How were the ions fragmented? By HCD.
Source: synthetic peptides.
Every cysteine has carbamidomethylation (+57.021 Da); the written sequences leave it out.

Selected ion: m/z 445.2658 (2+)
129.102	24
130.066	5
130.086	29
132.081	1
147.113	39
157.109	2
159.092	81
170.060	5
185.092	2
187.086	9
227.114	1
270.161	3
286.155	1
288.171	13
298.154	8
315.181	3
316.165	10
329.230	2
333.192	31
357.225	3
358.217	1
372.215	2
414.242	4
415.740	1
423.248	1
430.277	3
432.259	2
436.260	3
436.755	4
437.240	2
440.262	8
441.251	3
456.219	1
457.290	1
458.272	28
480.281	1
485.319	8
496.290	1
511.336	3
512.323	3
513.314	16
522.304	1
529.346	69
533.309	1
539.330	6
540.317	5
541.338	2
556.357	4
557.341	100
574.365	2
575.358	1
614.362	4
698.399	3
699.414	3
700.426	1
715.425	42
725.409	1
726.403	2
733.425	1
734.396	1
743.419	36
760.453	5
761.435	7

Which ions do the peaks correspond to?
557.341: b5
159.092: immonium W
529.346: a5
715.425: a6
147.113: y1
743.419: b6
333.192: y2
130.086: y1-NH3
458.272: b4
129.102: y1-H2O
316.165: y2-NH3
440.262: b4-H2O
539.330: b5-H2O
540.317: b5-NH3
436.755: precursor-NH3 2+
315.181: y2-H2O
436.260: precursor-H2O 2+
357.225: b3
430.277: a4
372.215: b6 2+
432.259: y3
329.230: a3
286.155: int VW
227.114: b2-NH3
733.425: y6
725.409: b6-H2O
533.309: y4

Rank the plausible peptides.
1. RSLTVWK (almost certain)

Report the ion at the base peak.
The peak at m/z 557.341 is the ion b5, which here means the first 5 residues (RSLTV), charge 1+.

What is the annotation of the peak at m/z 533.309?
Identity of m/z 533.309: y4 - the last 4 residues (TVWK), charge 1+.

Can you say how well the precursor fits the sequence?
Calculated m/z 445.2663 implies an error of -1.2 ppm.

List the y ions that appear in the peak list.
y1, y2, y3, y4 and y6.